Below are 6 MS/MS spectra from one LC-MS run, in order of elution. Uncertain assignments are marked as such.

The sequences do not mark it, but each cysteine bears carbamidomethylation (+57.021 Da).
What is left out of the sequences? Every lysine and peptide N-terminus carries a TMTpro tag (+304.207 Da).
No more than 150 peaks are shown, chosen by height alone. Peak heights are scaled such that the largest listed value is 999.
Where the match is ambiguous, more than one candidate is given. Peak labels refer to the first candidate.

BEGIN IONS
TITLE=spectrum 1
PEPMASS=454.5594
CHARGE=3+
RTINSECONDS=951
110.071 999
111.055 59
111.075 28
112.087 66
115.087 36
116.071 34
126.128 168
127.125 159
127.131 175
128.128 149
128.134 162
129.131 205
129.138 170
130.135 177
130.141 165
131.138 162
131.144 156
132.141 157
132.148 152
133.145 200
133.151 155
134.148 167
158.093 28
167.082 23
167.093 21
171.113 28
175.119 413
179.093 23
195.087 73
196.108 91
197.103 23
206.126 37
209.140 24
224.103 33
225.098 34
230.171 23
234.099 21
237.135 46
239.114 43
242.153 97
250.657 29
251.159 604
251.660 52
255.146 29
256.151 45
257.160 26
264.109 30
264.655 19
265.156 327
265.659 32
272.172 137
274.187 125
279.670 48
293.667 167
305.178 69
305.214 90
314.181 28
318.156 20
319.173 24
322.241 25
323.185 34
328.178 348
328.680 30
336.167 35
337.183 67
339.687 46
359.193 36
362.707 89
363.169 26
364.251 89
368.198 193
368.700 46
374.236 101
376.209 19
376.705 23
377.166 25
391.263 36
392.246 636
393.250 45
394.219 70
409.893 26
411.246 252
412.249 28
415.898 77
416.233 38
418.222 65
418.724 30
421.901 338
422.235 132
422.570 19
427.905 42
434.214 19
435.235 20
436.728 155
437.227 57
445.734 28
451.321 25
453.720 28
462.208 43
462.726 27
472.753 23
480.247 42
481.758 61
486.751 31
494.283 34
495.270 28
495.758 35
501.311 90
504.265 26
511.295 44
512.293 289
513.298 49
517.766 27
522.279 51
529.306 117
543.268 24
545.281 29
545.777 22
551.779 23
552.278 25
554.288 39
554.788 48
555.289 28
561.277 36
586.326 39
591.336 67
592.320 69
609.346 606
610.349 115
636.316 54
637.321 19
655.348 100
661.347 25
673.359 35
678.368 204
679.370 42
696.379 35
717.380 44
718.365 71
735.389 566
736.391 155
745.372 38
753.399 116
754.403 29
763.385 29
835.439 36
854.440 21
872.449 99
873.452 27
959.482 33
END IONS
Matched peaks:
175.119 y1 +R
274.187 y2 +V
411.246 y3 +H
206.126 y3^2
512.293 y4 +T
609.346 y5 +P
305.178 y5^2
392.246 b1 +S
529.306 b2 +H
265.156 b2^2
586.326 b3 +G
293.667 b3^2
377.166 b4^2 +S[+79.9663]
158.093 y1-17
257.160 y2-17
394.219 y3-17
494.283 y4-18
495.270 y4-17
591.336 y5-18
592.320 y5-17
678.368 y6-98
339.687 y6-98^2
735.389 y7-98
368.198 y7-98^2
872.449 y8-98
436.728 y8-98^2
511.295 b2-18
256.151 b2-18^2
655.348 b4-98
328.178 b4-98^2
376.705 b5-98^2
495.758 b7-98^2
364.251 a1
501.311 a2
421.901 precursor-98^3
167.093 int(HG-28)
195.087 int(HG)
209.140 int(HV-28)
237.135 int(HV)
239.114 int(TH)
318.156 int(PTH-18)
336.167 int(PTH)
435.235 int(PTHV)
110.071 imm. H
112.087 imm. R-17
305.214 intact tag
126.128 reporter ion
127.125 reporter ion
127.131 reporter ion
128.128 reporter ion
128.134 reporter ion
129.131 reporter ion
129.138 reporter ion
130.135 reporter ion
130.141 reporter ion
131.138 reporter ion
131.144 reporter ion
132.141 reporter ion
132.148 reporter ion
133.145 reporter ion
133.151 reporter ion
134.148 reporter ion
111.075 imm. H 13C
265.659 b2^2 13C
328.680 b4-98^2 13C
368.700 y7-98^2 13C
393.250 b1 13C
412.249 y3 13C
422.235 precursor-98^3 13C
422.570 precursor-98^3 13C2
437.227 y8-98^2 13C
513.298 y4 13C
610.349 y5 13C
679.370 y6-98 13C
736.391 y7-98 13C
873.452 y8-98 13C
Leading candidate: SHGS[+79.9663]PTHVR
Reliability: high
Modifications: phosphorylation on S4
Chemical formula: C48[13C]7H90N17[15N]2O19P
Precursor error: -0.7 ppm
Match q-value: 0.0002

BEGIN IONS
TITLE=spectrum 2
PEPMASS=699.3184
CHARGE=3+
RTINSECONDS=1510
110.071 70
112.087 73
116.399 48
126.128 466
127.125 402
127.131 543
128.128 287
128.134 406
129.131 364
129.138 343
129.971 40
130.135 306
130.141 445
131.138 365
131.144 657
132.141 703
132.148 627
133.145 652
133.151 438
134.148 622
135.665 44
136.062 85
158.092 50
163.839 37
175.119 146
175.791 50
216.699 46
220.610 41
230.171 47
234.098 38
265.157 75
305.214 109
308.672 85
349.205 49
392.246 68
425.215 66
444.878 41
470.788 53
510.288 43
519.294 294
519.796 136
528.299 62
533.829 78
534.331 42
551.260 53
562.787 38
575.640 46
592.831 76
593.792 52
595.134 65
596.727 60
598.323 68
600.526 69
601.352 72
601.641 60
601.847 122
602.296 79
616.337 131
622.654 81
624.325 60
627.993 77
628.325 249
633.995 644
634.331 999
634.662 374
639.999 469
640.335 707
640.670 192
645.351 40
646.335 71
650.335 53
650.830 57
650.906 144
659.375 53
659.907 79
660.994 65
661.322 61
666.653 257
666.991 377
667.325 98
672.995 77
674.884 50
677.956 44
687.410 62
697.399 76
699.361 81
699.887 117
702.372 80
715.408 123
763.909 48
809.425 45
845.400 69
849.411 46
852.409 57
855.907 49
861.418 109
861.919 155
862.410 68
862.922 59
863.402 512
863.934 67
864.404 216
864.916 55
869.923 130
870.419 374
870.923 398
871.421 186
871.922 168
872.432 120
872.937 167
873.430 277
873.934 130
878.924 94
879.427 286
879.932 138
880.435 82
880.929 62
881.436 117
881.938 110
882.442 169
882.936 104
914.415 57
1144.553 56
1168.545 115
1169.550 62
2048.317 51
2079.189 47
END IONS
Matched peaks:
175.119 y1 +R
425.215 y3 +YS
392.246 b1 +S
265.157 b2^2 +H
616.337 b3 +S
308.672 b3^2
715.408 b4 +V
158.092 y1-17
551.260 y5-98
863.402 y8-98
598.323 b3-18
697.399 b4-18
349.205 b4-18^2
519.294 b7-98^2
687.410 a4
666.653 precursor-98^3
110.071 imm. H
112.087 imm. R-17
305.214 intact tag
126.128 reporter ion
127.125 reporter ion
127.131 reporter ion
128.128 reporter ion
128.134 reporter ion
129.131 reporter ion
129.138 reporter ion
130.135 reporter ion
130.141 reporter ion
131.138 reporter ion
131.144 reporter ion
132.141 reporter ion
132.148 reporter ion
133.145 reporter ion
133.151 reporter ion
134.148 reporter ion
519.796 b7-98^2 13C
666.991 precursor-98^3 13C
667.325 precursor-98^3 13C2
864.404 y8-98 13C
Leading candidate: SHSVPRS[+79.9663]PSQGS[+79.9663]YSR
Reliability: medium
Alternatives: SHSVPRS[+79.9663]PS[+79.9663]QGSYSR [very low]
The site of the modification is ambiguous.

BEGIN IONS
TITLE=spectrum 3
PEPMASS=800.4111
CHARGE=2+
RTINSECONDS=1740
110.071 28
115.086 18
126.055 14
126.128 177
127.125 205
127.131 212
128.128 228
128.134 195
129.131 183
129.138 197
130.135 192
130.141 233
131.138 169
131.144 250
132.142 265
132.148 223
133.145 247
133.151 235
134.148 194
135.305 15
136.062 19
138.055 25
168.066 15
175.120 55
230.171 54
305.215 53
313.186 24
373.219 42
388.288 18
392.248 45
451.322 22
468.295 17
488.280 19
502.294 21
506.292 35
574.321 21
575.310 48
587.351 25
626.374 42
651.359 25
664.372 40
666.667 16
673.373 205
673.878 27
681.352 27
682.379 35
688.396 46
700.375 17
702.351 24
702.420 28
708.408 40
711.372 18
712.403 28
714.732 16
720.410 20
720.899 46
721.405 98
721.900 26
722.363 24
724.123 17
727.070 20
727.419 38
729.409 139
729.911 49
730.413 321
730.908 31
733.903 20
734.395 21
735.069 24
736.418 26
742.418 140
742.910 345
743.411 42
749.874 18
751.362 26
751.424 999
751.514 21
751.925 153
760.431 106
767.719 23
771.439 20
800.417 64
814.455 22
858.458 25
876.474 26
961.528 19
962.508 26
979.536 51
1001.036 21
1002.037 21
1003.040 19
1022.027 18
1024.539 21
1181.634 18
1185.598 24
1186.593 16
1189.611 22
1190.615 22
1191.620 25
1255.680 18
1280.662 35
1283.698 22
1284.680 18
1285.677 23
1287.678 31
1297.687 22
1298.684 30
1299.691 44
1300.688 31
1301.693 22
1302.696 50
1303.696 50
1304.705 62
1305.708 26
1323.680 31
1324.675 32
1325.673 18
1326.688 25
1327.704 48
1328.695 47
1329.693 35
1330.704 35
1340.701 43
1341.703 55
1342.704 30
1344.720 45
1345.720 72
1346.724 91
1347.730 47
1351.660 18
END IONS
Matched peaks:
175.120 y1 +R
373.219 y3 +PT
626.374 y5 +PR
727.419 y6 +T
814.455 y7 +S
392.248 b1 +S
506.292 b2 +N
1324.675 b9
488.280 b2-18
575.310 b3-98
688.396 b4-98
876.474 b6-98
664.372 b10-98^2
751.424 precursor-98^2
800.417 precursor^2
305.215 intact tag
126.128 reporter ion
127.125 reporter ion
127.131 reporter ion
128.128 reporter ion
128.134 reporter ion
129.131 reporter ion
129.138 reporter ion
130.135 reporter ion
130.141 reporter ion
131.138 reporter ion
131.144 reporter ion
132.142 reporter ion
132.148 reporter ion
133.145 reporter ion
133.151 reporter ion
134.148 reporter ion
751.925 precursor-98^2 13C
1325.673 b9 13C
Leading candidate: SNS[+79.9663]LSTPRPTR
Reliability: fairly high
Modifications: phosphorylation on S3
Chemical formula: C57[13C]7H112N19[15N]2O24P
Precursor error: -1.6 ppm
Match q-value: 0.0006

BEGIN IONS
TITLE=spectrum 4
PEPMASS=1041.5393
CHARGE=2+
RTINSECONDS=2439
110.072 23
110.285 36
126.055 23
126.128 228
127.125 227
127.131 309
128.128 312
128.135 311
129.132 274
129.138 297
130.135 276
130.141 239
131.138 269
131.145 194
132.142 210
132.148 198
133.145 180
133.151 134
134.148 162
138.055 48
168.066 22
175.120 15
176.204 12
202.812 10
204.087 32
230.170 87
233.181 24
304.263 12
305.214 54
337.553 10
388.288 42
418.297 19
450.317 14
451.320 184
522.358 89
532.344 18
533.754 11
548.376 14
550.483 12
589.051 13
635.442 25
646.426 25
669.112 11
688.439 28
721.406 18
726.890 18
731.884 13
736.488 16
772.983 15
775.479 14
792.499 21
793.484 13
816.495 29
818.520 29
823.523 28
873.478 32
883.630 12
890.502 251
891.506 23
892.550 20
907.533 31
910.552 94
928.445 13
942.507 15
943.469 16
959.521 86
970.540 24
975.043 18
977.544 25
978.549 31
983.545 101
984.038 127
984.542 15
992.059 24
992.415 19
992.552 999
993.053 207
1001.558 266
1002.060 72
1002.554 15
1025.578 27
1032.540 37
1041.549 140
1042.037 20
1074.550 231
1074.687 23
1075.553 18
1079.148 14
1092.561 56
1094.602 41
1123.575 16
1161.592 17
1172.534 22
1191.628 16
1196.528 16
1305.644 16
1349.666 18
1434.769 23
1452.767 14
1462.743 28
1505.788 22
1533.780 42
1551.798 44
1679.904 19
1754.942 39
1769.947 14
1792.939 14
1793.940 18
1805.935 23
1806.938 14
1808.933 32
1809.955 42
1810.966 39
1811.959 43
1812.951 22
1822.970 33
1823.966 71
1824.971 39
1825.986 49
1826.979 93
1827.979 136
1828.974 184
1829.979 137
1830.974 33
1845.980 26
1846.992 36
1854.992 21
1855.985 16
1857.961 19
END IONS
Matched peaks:
451.320 y1 +K
522.358 y2 +A
635.442 y3 +L
736.488 y4 +T
823.523 y5 +S
910.552 y6 +S
1025.578 y7 +D
418.297 b1 +L
532.344 b2 +N
688.439 b3 +R
775.479 b4 +S
890.502 b5 +D
1172.534 b7 +S[+79.9663]D
892.550 y6-18
1094.602 y8-98
1452.767 y11-98
726.890 y11-98^2
873.478 b5-17
959.521 b6-98
1074.550 b7-98
1161.592 b8-98
1349.666 b10-98
1462.743 b11-98
731.884 b11-98^2
1533.780 b12-98
992.552 precursor-98^2
1032.540 precursor-18^2
305.214 intact tag
126.128 reporter ion
127.125 reporter ion
127.131 reporter ion
128.128 reporter ion
128.135 reporter ion
129.132 reporter ion
129.138 reporter ion
130.135 reporter ion
130.141 reporter ion
131.138 reporter ion
131.145 reporter ion
132.142 reporter ion
132.148 reporter ion
133.145 reporter ion
133.151 reporter ion
134.148 reporter ion
891.506 b5 13C
993.053 precursor-98^2 13C
1075.553 b7-98 13C
Leading candidate: LNRSDS[+79.9663]DSSTLAK
Reliability: high
Modifications: phosphorylation on S6
Chemical formula: C71[13C]14H147N20[15N]4O33P
Precursor error: -0.5 ppm
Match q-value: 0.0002

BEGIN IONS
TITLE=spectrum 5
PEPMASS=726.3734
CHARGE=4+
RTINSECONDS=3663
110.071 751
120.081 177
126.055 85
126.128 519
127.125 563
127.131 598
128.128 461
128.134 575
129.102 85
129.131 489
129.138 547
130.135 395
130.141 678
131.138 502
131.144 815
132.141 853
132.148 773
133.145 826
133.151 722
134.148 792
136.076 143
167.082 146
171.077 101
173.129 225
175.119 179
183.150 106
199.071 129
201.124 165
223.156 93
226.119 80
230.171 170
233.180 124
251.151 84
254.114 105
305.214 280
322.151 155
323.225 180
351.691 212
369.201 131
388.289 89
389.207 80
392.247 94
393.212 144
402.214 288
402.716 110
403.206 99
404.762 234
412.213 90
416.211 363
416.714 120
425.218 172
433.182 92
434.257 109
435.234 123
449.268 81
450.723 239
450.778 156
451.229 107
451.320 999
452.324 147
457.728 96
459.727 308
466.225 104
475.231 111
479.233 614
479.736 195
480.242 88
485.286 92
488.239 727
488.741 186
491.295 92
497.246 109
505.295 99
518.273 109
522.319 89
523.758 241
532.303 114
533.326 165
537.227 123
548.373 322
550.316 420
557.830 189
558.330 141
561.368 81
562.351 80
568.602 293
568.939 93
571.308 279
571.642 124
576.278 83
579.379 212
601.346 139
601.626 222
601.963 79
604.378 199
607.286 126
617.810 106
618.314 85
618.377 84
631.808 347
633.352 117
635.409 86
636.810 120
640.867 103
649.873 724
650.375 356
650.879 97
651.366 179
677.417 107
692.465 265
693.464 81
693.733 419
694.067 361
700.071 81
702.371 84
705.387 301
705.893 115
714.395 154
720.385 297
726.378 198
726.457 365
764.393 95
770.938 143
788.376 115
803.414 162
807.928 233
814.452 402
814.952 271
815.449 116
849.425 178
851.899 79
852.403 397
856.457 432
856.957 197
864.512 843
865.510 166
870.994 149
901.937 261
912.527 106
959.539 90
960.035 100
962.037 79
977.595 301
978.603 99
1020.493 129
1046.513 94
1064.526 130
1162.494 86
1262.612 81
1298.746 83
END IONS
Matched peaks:
451.320 y1 +K
579.379 y2 +Q
692.465 y3 +L
864.512 y5 +GD
977.595 y6 +I
557.830 y7^2 +H
601.346 y8^2 +S
1298.746 y9 +P
649.873 y9^2
714.395 y10^2 +E
770.938 y11^2 +L
814.452 y12^2 +S
870.994 y13^2 +L
392.247 b1 +S
449.268 b2 +G
550.316 b3 +T
651.366 b4 +T
1162.494 b9
561.368 y2-18
562.351 y2-17
640.867 y9-18^2
705.387 y10-18^2
532.303 b3-18
633.352 b4-18
720.385 b5-98
849.425 b6-98
1064.526 b9-98
522.319 a3
726.378 precursor^4
322.151 int(PSH)
435.234 int(PSHI)
607.286 int(PSHIGD)
110.071 imm. H
305.214 intact tag
126.128 reporter ion
127.125 reporter ion
127.131 reporter ion
128.128 reporter ion
128.134 reporter ion
129.131 reporter ion
129.138 reporter ion
130.135 reporter ion
130.141 reporter ion
131.138 reporter ion
131.144 reporter ion
132.141 reporter ion
132.148 reporter ion
133.145 reporter ion
133.151 reporter ion
134.148 reporter ion
452.324 y1 13C
558.330 y7^2 13C
650.375 y9^2 13C
650.879 y9^2 13C2
693.464 y3 13C
705.893 y10-18^2 13C
814.952 y12^2 13C
815.449 y12^2 13C2
865.510 y5 13C
978.603 y6 13C
Leading candidate: SGTTS[+79.9663]ESGALSLEPSHIGDLQK
Reliability: fairly high
Modifications: phosphorylation on S5
Chemical formula: C108[13C]14H203N28[15N]4O46P
Precursor error: +0.9 ppm
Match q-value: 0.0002

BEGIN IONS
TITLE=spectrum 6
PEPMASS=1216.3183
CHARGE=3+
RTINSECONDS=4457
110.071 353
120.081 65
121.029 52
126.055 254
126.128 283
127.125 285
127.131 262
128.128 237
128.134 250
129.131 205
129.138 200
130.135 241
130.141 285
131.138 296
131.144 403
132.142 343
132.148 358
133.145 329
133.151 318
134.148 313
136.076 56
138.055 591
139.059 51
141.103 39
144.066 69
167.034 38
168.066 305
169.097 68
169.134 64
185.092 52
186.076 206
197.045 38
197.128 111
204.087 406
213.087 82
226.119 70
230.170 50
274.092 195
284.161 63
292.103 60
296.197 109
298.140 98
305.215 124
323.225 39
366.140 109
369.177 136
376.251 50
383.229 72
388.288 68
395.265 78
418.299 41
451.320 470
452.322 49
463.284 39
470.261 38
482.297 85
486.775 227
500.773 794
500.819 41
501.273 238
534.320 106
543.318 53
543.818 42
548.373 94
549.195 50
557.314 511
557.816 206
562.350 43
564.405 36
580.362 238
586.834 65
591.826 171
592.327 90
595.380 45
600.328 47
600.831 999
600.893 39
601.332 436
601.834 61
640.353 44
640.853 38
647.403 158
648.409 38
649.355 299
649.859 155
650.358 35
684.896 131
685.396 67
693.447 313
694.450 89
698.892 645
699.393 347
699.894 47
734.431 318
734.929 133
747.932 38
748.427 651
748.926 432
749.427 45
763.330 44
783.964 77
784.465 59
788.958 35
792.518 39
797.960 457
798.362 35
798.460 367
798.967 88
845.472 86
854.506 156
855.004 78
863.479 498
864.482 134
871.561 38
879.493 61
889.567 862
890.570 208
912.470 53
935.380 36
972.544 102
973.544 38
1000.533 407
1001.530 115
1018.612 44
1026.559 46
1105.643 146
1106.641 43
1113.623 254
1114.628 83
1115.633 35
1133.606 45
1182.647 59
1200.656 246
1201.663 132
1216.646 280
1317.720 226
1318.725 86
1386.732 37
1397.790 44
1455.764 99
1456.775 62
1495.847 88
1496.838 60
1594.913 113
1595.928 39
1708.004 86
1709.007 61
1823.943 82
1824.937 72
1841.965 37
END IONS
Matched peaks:
451.320 y1 +K
580.362 y2 +E
693.447 y3 +L
792.518 y4 +V
889.567 y5 +P
1018.612 y6 +E
1105.643 y7 +S
1317.720 y9 +PD
376.251 b1 +A
463.284 b2 +S
534.320 b3 +A
647.403 b4 +L
734.431 b5 +S
863.479 b6 +E
1000.533 b7 +H
500.773 b7^2
1113.623 b8 +I
557.314 b8^2
1200.656 b9 +S
600.831 b9^2
649.355 b10^2 +P
698.892 b11^2 +V
1495.847 b12 +V
748.427 b12^2
1594.913 b13 +V
797.960 b13^2
1708.004 b14 +I
854.506 b14^2
562.350 y2-18
871.561 y5-18
1386.732 y10-98
845.472 b6-18
1182.647 b9-18
591.826 b9-18^2
640.353 b10-18^2
788.958 b13-18^2
972.544 a7
141.103 int(PA-28)
169.097 int(PA)
169.134 int(PV-28)
185.092 int(SP)
197.128 int(PV)
213.087 int(PD)
284.161 int(SPV)
296.197 int(PVV)
298.140 int(PAE)
369.177 int(PAEA)
383.229 int(SPVV)
395.265 int(PVVV)
110.071 imm. H
305.215 intact tag
126.128 reporter ion
127.125 reporter ion
127.131 reporter ion
128.128 reporter ion
128.134 reporter ion
129.131 reporter ion
129.138 reporter ion
130.135 reporter ion
130.141 reporter ion
131.138 reporter ion
131.144 reporter ion
132.142 reporter ion
132.148 reporter ion
133.145 reporter ion
133.151 reporter ion
134.148 reporter ion
452.322 y1 13C
501.273 b7^2 13C
557.816 b8^2 13C
592.327 b9-18^2 13C
601.332 b9^2 13C
601.834 b9^2 13C2
640.853 b10-18^2 13C
648.409 b4 13C
649.859 b10^2 13C
650.358 b10^2 13C2
694.450 y3 13C
699.393 b11^2 13C
699.894 b11^2 13C2
748.926 b12^2 13C
749.427 b12^2 13C2
798.460 b13^2 13C
798.967 b13^2 13C2
855.004 b14^2 13C
864.482 b6 13C
890.570 y5 13C
973.544 a7 13C
1001.530 b7 13C
1106.641 y7 13C
1114.628 b8 13C
1115.633 b8 13C2
1201.663 b9 13C
1318.725 y9 13C
1496.838 b12 13C
1595.928 b13 13C
1709.007 b14 13C
Leading candidate: ASALSEHISPVVVIPAEASS[+79.9663]PDSEPVLEK
Reliability: medium
Alternatives: ASALSEHISPVVVIPAEAS[+79.9663]SPDSEPVLEK [very low]
The site of the modification is ambiguous.

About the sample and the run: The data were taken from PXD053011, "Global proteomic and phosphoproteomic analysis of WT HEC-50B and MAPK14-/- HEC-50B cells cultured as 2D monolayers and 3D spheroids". The sample originates from Homo sapiens. Experimental condition: strain: HEC-50B; material: cells; time: 12 days culture; extract: phosphopeptides (Fe-NTA enrichment); mixed conditions: wild type and MAPK14 knockout, 2D monolayer and 3D spheroid; fraction: 4. Enzyme: trypsin. Spectra from Orbitrap Exploris 480, fragmentation method HCD.